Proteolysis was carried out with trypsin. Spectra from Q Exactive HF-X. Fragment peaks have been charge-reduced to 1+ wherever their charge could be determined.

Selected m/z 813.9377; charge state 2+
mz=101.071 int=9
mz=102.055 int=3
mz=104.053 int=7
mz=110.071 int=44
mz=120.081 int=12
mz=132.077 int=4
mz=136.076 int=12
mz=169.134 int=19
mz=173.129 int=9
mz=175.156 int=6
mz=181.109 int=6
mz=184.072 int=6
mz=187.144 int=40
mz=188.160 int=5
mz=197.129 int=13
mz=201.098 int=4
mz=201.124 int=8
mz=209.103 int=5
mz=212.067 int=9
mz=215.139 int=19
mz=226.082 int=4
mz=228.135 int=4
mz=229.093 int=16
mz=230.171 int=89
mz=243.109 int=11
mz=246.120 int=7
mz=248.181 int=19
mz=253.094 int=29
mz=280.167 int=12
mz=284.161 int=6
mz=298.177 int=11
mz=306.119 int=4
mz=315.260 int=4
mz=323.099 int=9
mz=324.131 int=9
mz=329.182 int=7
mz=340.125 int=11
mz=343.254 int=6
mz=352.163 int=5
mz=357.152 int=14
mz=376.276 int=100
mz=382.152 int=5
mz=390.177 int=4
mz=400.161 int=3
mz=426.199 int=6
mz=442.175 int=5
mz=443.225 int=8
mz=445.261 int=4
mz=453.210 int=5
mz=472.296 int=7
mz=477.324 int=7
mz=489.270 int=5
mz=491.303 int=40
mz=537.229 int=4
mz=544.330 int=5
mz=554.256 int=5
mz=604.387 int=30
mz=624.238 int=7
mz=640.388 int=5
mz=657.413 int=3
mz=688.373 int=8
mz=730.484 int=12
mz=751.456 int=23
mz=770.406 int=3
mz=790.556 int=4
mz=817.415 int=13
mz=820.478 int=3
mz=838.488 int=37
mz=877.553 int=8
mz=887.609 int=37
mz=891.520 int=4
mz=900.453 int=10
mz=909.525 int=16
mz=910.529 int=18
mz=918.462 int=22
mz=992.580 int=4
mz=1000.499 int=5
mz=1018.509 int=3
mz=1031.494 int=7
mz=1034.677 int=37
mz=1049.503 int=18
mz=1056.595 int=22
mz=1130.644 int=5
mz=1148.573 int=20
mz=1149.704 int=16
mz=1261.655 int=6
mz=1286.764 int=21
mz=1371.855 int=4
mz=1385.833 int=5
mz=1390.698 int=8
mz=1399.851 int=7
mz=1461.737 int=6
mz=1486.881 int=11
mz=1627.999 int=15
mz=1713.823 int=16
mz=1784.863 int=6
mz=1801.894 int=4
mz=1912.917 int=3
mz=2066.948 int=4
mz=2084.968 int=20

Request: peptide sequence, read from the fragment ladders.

Precursor record: m/z 813.9377 | charge 2+ | neutral mass 1625.861 Da.

In the y series, reading runs from the C-terminus and begins at water plus a proton (19.018):
y1 376.276: +357.258 = K(+229.16)
y2 491.303: +115.027 = D
y3 604.387: +113.084 = L/I
y4 751.456: +147.069 = F
y5 838.488: +87.032 = S
y6 909.525: +71.037 = A
y7 1056.595: +147.070 = F
Last y -> MH+ (whole peptide): 570.27 = an unassigned stretch

The b ions, taken from the N-terminus, build up from a proton (1.007):
b2 215.139: +214.132 = a gap (could be L/I + T, in either order)
b3 329.182: +114.043 = N
b4 443.225: +114.043 = N

Joining the ladders at b 443.225 and y 1056.595: 128.06 = Q

From these steps alone: <gap 214.132>NNQFASFLDK[+229.1629]. Read L as L or I.

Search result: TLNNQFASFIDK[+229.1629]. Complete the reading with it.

214.132: TL, 214.132 by calculation
Whole peptide: calculated 1625.862 Da, measured 1625.861.

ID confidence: 0.99
Peak annotations: y1+ 376.28; y2+ 491.30; y3+ 604.39; y4+ 751.46; y5+ 838.49; y6+ 909.53; y7+ 1056.60; b2+ 215.14; b3+ 329.18; b4+ 443.23; y5-H2O+ 820.48; y6-H2O+ 891.52; b2-H2O+ 197.13; b4-NH3+ 426.20; b5-NH3+ 554.26; a2+ 187.14; int(NNQ) 357.15; int(NQF) 390.18; imm(Q) 101.07; imm(F) 120.08; tag ion 230.17; y6+ iso1 910.53